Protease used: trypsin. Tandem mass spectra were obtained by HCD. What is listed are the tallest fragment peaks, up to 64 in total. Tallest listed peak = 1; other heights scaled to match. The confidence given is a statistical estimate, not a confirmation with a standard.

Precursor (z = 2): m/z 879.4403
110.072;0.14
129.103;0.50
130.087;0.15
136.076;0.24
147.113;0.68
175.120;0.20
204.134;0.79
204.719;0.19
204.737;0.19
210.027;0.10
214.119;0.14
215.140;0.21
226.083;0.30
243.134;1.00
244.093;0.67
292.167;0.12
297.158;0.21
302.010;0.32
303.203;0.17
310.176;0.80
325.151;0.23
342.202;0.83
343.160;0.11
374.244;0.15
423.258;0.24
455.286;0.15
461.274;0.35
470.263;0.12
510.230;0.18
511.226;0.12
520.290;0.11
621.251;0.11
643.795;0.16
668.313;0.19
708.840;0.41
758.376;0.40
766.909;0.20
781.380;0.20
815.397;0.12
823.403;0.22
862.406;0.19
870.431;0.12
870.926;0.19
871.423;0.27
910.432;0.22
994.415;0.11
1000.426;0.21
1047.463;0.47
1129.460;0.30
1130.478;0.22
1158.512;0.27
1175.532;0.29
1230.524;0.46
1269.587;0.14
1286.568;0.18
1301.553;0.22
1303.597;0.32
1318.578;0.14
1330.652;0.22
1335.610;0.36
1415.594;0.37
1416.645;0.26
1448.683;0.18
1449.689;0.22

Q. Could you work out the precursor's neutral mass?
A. First m/z − 1.00728, then × 2: 1756.866 Da.

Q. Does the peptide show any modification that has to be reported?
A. The answer is no.

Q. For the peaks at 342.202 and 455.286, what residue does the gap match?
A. It works out to 113.084, which fits leucine or isoleucine (L/I) (residue mass 113.084).

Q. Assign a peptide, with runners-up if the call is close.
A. IEVLQQHENEDIYK (firm, 99%)

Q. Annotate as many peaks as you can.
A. 243.13 b2, 342.20 b3, 310.18 y2, 147.11 y1, 244.09 int EN, 129.10 y1-H2O, 1047.46 y8, 708.84 y11 2+, 758.38 y12 2+, 1335.61 b11, 1303.60 y10, 226.08 int EN-H2O, 1175.53 y9, 871.42 precursor-NH3 2+ 13C, 1158.51 y9-NH3, 136.08 imm. Y, 423.26 y3, 1449.69 b12 13C, 215.14 a2, 781.38 y6, 668.31 b11 2+, 870.93 precursor-NH3 2+, 1286.57 y10-NH3, 1448.68 b12, 643.80 y10-NH3 2+, 130.09 y1-NH3, 455.29 b4, 1318.58 b11-NH3, 110.07 imm. H, 470.26 int EVLQ, 870.43 precursor-H2O 2+, 292.17 y2-H2O

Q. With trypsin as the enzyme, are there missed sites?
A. The peptide contains none.

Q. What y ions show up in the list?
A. y1, y2, y3, y6, y8, y9, y10, y11 and y12.

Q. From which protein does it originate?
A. Importin subunit alpha-4 (KPNA3, O00505), residues 462 to 475.